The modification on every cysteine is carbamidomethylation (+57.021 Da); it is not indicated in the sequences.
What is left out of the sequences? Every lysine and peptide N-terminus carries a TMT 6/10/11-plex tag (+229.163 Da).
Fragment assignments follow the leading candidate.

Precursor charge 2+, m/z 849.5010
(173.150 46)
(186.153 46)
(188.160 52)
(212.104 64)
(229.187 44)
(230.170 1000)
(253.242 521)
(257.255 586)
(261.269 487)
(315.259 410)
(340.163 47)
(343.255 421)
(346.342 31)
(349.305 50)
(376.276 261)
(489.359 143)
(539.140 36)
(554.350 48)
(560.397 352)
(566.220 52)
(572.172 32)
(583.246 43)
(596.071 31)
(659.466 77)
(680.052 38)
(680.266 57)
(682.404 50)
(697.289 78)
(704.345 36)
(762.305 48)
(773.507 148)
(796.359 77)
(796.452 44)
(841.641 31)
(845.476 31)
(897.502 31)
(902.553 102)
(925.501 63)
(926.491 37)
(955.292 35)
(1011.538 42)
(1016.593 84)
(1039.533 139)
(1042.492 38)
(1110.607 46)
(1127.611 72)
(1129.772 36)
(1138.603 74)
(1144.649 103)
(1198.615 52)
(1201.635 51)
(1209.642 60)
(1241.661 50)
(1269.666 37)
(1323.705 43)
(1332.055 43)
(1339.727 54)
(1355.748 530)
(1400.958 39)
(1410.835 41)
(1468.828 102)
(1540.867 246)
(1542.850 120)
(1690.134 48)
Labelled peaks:
376.276 → y(1)
489.359 → y(2)
560.397 → y(3)
659.466 → y(4)
773.507 → y(5)
902.553 → y(6)
1016.593 → y(7)
1144.649 → y(8)
1355.748 → y(10)
343.255 → b(1)
554.350 → b(3)
682.404 → b(4)
796.452 → b(5)
925.501 → b(6)
1039.533 → b(7)
1138.603 → b(8)
1209.642 → b(9)
1241.661 → y(9)-NH3
315.259 → a(1)
897.502 → a(6)
1011.538 → a(7)
1110.607 → a(8)
212.104 → int PN
340.163 → int PNQ
583.246 → int PNQNE
697.289 → int PNQNEN
230.170 → intact tag
Potential peptides: {"LPNQNENVALK": "99%"}
Elemental formula: C69[13C]8H130N18[15N]2O22 | Monoisotopic mass: 1696.9878 Da | Explained intensity: 57% | Backbone bonds with an ion: 9 of 10 | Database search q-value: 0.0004 | Protein match: Receptor-interacting serine/threonine-protein kinase 5 (MGAL_10B022199, A0A8B6D3Z5) | Residues: 703-713 | Neutral mass: 1696.987 Da | Order taken from the database: P2-N3

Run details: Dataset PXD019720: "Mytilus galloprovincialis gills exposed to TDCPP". Source organism: Mytilus galloprovincialis. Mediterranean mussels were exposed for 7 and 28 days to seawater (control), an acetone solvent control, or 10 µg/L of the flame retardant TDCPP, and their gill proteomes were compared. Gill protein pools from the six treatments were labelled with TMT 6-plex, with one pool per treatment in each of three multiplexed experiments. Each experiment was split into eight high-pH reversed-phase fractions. Sample details: run type: fraction series; material: gills; mixed conditions: control, solvent control (acetone) and TDCPP 10 µg/L at 7 and 28 days; extract: high pH reversed-phase peptide fraction; fraction: fraction 5. The protein sample was treated with trypsin for digestion. MS/MS acquired on LTQ Orbitrap Elite.